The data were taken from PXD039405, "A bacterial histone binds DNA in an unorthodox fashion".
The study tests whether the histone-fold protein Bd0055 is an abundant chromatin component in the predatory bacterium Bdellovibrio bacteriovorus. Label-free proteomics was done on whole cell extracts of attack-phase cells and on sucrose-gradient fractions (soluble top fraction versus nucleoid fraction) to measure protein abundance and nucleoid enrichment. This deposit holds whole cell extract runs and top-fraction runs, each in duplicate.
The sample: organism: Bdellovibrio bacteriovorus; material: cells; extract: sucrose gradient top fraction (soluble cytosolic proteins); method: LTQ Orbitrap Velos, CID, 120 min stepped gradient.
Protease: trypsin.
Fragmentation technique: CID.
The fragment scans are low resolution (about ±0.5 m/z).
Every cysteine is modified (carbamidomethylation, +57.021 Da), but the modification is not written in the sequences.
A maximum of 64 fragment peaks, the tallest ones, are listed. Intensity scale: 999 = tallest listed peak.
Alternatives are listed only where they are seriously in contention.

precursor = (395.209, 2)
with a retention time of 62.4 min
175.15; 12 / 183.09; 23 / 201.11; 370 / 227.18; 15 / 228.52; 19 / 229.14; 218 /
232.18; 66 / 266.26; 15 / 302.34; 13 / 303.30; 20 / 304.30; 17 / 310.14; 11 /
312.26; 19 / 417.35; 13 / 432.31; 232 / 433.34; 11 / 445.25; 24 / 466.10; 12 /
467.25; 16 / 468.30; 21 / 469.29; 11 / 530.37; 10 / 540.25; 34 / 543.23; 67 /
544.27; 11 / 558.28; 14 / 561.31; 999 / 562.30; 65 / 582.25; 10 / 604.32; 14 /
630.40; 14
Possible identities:
1) DIESLGR - near certain, 99%
Calculated monoisotopic mass: 788.4028 Da
Matched intensity: 87%
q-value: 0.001
From protein: ATP-dependent RNA helicase (B9G79_02180, A0A1Z3N4Q4)
Location: 371-377
Protein's organism: Bdellovibrio bacteriovorus
Residues the ladder does not order: D1-I2, G6-R7
Peak labels: 201.11: a2, 229.14: b2, 232.18: y2, 432.31: y4, 433.34: y4 isotope, 445.25: b4, 540.25: b5-H2O, 543.23: y5-H2O, 561.31: y5, 562.30: y5 isotope